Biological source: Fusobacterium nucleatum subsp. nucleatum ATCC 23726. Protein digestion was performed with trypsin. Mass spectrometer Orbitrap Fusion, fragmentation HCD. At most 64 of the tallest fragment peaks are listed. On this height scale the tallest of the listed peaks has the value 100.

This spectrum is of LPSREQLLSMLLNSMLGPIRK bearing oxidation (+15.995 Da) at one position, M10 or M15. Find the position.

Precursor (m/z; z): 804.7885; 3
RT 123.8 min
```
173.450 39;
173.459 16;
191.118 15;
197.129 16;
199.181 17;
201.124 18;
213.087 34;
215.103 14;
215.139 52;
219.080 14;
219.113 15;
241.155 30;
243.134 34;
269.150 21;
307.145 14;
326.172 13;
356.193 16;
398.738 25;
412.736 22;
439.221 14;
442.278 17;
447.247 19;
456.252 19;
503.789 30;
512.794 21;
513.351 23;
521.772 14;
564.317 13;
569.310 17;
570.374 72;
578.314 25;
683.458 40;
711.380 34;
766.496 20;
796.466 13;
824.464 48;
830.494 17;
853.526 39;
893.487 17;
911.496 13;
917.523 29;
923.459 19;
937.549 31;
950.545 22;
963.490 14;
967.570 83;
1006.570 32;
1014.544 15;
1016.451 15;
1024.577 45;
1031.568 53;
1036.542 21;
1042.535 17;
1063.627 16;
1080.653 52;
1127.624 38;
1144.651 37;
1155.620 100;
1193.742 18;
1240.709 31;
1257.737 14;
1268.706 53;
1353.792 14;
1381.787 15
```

M15 bears the modification, and the peptide is LPSREQLLSMLLNSM(+15.99)LGPIRK. y9 at 1031.568, b10 at 1155.620 and b11 at 1268.706: consistent with M15, not with M10.

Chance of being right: 99%
Interpreted peaks:
y4 513.351
y5 570.374
y6 683.458
y7 830.494
y8 917.523
y9 1031.568
y10 1144.651
y11 1257.737
b6 711.380
b6^2 356.193
b7 824.464
b7^2 412.736
b8 937.549
b9 1024.577
b9^2 512.794
b10 1155.620
b10^2 578.314
b11 1268.706
b12 1381.787
y7-64 766.496
y8-64 853.526
y9-64 967.570
y9-17 1014.544
y10-64 1080.653
y10-17 1127.624
y10-17^2 564.317
y11-64 1193.742
y11-17 1240.709
b9-18 1006.570
b9-18^2 503.789
b10-18^2 569.310
a7 796.466
a12 1353.792
internal LS 201.124
internal SM 219.080